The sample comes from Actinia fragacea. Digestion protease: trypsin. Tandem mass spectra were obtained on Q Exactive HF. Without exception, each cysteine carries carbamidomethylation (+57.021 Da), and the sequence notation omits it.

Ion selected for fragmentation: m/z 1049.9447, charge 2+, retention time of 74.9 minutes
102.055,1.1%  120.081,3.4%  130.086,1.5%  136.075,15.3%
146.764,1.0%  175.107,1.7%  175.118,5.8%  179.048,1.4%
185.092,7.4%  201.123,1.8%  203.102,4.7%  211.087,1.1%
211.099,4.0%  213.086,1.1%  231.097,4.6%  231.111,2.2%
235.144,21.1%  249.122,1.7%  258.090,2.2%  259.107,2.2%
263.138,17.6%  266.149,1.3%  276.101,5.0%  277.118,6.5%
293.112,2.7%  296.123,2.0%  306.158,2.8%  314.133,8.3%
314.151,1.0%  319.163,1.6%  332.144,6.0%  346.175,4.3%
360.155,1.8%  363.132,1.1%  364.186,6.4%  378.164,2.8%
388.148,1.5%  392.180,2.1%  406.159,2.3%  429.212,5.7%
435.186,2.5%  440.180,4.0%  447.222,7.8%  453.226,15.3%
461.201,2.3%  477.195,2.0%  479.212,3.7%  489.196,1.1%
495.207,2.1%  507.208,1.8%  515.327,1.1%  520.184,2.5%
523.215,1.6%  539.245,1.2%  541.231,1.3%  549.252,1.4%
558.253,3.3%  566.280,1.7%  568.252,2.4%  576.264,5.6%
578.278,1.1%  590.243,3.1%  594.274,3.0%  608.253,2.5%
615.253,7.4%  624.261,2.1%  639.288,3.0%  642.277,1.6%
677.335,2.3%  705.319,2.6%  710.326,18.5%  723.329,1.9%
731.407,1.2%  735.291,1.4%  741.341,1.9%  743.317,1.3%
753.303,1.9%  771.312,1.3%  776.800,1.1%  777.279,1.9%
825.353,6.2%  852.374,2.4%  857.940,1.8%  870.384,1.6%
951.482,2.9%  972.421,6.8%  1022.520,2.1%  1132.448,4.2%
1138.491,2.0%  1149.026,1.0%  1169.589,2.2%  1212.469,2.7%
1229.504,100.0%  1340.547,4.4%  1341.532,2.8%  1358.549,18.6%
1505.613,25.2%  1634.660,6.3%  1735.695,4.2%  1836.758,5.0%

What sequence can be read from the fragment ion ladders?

Converting the precursor at m/z 1049.9447 (2+) to neutral mass gives 2097.875 Da.

y ions, from the C-terminus, starting at water plus a proton (19.018):
y1 175.118: +156.100 = R
y2 306.158: +131.040 = M
y3 453.226: +147.068 = F
y4 568.252: +115.026 = D
y5 639.288: +71.036 = A
y6 710.326: +71.038 = A
y7 825.353: +115.027 = D
y8 972.421: +147.068 = F
y9 1132.448: +160.027 = C(+57.02)
y10 1229.504: +97.056 = P
y11 1358.549: +129.045 = E
y12 1505.613: +147.064 = F
y13 1634.660: +129.047 = E
y14 1735.695: +101.035 = T
y15 1836.758: +101.063 = T
Remainder from the last y ion to MH+: 262.12 = possibly V + Y (order not shown)

Take a proton (1.007) as the start and read the b series from the N-terminus:
b2 263.138: +262.131 = possibly V + Y (order not shown)
b3 364.186: +101.048 = T
b5 594.274: +230.088 = possibly E + T (order not shown)
b6 741.341: +147.067 = F
b7 870.384: +129.043 = E

These singly charged ions give only part of the sequence: [262.131 Da]TTEFEPCFDAADFMR.

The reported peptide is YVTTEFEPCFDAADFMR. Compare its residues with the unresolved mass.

262.131: YV, 262.132 by calculation
Calculated mass 2097.881 Da; observed 2097.875 Da.

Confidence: high, 99%
Interpreted peaks: 175.118 y1 | 306.158 y2 | 453.226 y3 | 568.252 y4 | 639.288 y5 | 710.326 y6 | 825.353 y7 | 972.421 y8 | 1132.448 y9 | 1229.504 y10 | 615.253 y10++ | 1358.549 y11 | 1505.613 y12 | 753.303 y12++ | 1634.660 y13 | 1735.695 y14 | 1836.758 y15 | 263.138 b2 | 364.186 b3 | 594.274 b5 | 741.341 b6 | 870.384 b7 | 1212.469 y10-NH3 | 346.175 b3-H2O | 447.222 b4-H2O | 576.264 b5-H2O | 723.329 b6-H2O | 852.374 b7-H2O | 235.144 a2 | 566.280 a5 | 175.107 internal-TT-CO | 185.092 internal-TT-H2O | 201.123 internal-VT | 203.102 internal-TT | 213.086 internal-TE-H2O | 231.097 internal-TE | 249.122 internal-EF-CO | 258.090 internal-PC | 259.107 internal-EF-H2O | 277.118 internal-EF | 314.133 internal-TTE-H2O | 332.144 internal-TTE | 360.155 internal-TEF-H2O | 378.164 internal-TEF | 388.148 internal-EFE-H2O | 406.159 internal-EFE | 479.212 internal-TTEF | 507.208 internal-TEFE | 520.184 internal-PCFD | 102.055 E immonium | 120.081 F immonium | 136.075 Y immonium